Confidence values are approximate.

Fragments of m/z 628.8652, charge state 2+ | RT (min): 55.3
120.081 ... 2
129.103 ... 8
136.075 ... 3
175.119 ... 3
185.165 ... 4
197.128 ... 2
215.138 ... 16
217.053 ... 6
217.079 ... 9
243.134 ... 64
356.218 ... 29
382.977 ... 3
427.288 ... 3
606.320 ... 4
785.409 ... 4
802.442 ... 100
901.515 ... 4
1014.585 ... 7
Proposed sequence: LELVPVTTQTR, probability 0.99
Chemical formula: C55H97N15O18 | Calculated mass: 1255.7136 Da | Precursor error: +1.8 ppm | Bonds covered: 5 of 10 | Protein match: Transporter substrate-binding domain-containing protein (IGS65_001110, A0AAX1K2U7) | Precursor neutral mass: 1255.716 Da
Fragment annotation: y1 175.12, int(VP) 197.13, a2 215.14, b2 243.13, b3 356.22, y5 606.32, y7-NH3 785.41, y7 802.44, y8 901.52, y9 1014.59

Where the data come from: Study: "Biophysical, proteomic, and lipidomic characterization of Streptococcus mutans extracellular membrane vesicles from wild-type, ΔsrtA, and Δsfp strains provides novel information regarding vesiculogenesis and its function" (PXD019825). The sample material stems from Streptococcus mutans serotype C. The proteins had been digested by trypsin. Spectrometer: Q Exactive HF.